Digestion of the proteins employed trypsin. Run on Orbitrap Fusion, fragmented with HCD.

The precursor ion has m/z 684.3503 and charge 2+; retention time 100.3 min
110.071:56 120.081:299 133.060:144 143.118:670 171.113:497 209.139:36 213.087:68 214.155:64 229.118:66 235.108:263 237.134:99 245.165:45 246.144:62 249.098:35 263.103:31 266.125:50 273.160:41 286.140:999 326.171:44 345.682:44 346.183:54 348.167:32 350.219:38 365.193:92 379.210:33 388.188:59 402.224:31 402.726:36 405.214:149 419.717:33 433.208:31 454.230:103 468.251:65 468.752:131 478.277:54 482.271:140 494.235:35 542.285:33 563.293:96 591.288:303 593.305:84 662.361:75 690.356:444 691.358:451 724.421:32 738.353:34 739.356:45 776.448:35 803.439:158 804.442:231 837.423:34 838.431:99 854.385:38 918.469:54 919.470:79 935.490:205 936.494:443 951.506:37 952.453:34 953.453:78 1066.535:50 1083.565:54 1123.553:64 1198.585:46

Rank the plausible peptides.
GLDFPDIQHVIN, firm

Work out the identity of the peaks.
imm(H) 110.071 | imm(F) 120.081 | y1 133.060 | a2 143.118 | b2 171.113 | HV-CO internal 209.139 | PD internal 213.087 | y2-NH3 229.118 | DF-CO internal 235.108 | HV internal 237.134 | y2 246.144 | DF internal 263.103 | QH internal 266.125 | b3 286.140 | PDI internal 326.171 | HVI internal 350.219 | QHV internal 365.193 | IQH internal 379.210 | a4 405.214 | b4 433.208 | PDIQ internal 454.230 | y8++ 468.251 | IQHV internal 478.277 | y4 482.271 | DIQH internal 494.235 | PDIQH internal 591.288 | y5-NH3 593.305 | PDIQHV internal 690.356 | y8-NH3 918.469 | y8 935.490

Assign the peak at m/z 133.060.
The annotation at m/z 133.060 is y1, which stands for the last residue (N), charge 1+.